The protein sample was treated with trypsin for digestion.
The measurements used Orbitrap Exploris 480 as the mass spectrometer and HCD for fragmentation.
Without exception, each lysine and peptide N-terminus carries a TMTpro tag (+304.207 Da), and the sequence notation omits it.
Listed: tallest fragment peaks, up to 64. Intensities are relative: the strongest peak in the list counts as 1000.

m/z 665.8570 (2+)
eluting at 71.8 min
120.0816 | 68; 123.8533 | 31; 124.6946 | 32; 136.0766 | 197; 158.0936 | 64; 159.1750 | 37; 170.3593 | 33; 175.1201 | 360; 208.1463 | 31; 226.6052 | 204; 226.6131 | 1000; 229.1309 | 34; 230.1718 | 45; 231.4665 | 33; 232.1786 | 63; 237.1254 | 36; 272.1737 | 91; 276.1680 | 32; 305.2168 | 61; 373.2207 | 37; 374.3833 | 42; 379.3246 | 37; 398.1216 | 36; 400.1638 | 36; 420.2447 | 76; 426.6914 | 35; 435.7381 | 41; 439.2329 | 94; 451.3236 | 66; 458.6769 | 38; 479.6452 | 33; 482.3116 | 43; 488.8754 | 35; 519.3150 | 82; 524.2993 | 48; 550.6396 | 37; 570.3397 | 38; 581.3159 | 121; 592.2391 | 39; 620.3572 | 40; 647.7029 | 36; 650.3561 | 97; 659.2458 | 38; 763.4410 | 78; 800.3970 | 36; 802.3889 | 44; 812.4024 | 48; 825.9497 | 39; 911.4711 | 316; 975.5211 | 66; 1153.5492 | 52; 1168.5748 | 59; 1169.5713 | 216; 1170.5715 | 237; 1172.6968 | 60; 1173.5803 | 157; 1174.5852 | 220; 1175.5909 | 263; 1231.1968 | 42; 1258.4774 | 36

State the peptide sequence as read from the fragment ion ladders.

The neutral mass is 1329.699 Da for the 2+ precursor at m/z 665.8570.

y series (read from the C-terminus; start 19.018, water plus a proton):
y1 175.1201: +156.1023 = R
y3 439.2329: +264.1128 = maybe T + Y; order not shown
y? 812.4024: +373.1695 = a gap that this step does not resolve
y? 911.4711: +99.0687 = V
Step from the final y ion to the whole peptide (MH+): 419.24 = D with the terminal +304.21

Start at 1.007 (a proton) and follow the b series from the N-terminus:
b1 420.2447: +419.2374 = D with the terminal +304.21
b2 519.3150: +99.0703 = V
b3 650.3561: +131.0411 = M
b4 763.4410: +113.0849 = L/I

Joining the ladders at b 763.4410 and y 439.2329: 129.04 = E

Partial sequence: DVMLE<264.1128>R. Read L as L or I.

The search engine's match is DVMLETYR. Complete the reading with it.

264.1128 Da is TY, whose residues add up to 264.111.
The whole peptide comes to 1329.692 Da, against 1329.699 measured.

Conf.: near certain
Identified fragments: 175.1201 = y1; 911.4711 = y7; 136.0766 = imm Y; 650.3561 = b3; 439.2329 = y3; 519.3150 = b2; 763.4410 = b4; 420.2447 = b1; 975.5211 = b6-18; 158.0936 = y1-17; 305.2168 = cleaved tag; 812.4024 = y6